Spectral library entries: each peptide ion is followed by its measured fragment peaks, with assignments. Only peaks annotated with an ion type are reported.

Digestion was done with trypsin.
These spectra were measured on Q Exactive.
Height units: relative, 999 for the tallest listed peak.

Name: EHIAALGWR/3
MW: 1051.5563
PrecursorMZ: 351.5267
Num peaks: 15
110.0717 602 immonium H
172.5900 46 y2-17^2+
175.1192 259 y1
249.0985 174 b2-18
267.1091 332 b2
361.1988 113 y2
362.1819 103 b3-18
380.1937 226 b3
418.2204 999 y3
433.2211 141 b4-18
451.2306 181 b4
494.2730 95 a5
504.2584 56 b5-18
522.2682 263 b5
531.3054 126 y4
How sure: very strong, 99%

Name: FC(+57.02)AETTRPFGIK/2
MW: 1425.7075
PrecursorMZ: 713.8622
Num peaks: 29
120.0812 999 immonium F
129.1025 97 y1-18
130.0866 157 y1-17
133.0433 83 immonium C(cam)
147.1131 200 y1
204.0802 81 C(+57.02)A-28 internal
232.0756 50 C(+57.02)A internal
260.1970 23 y2
280.1113 77 a2
302.1501 20 PFG internal
308.1064 204 b2
317.2198 24 y3
361.1181 44 C(+57.02)AE internal
379.1431 31 b3
464.2880 24 y4
508.1788 18 b4
561.3446 117 y5
717.4381 36 y6
818.4829 89 y7
866.3942 29 b7
919.5380 211 y8
1031.5634 37 y9-17
1048.5798 215 y9
1102.5920 36 y10-17
1119.6160 799 y10
1167.5121 46 b10
1279.6333 226 y11
1280.6207 32 b11
1426.7202 106 parent
How sure: very strong, 99%

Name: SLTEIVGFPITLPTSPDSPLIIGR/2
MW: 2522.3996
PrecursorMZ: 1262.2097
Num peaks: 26
175.1194 13 y1
231.0986 41 TE internal
232.1407 22 y2
284.1609 21 b3-18
294.1815 25 PIT-18 internal
302.1701 14 b3
312.1917 21 PIT internal
326.1722 19 LTE-18 internal
344.1825 26 LTE internal
345.2257 17 y3
413.2033 85 b4-18
431.2153 66 b4
526.2896 72 b5-18
544.2988 27 b5
668.4499 15 y6
755.4789 477 y7
829.4441 18 b8-18
967.5552 105 y9
1054.5942 25 y10
1252.6909 909 y12
1365.7698 119 y13
1466.8147 208 y14
1658.9397 53 y16-18
1676.9573 686 y16
1677.9695 999 y16 isotope
1881.0570 485 y18
How sure: very strong, 99%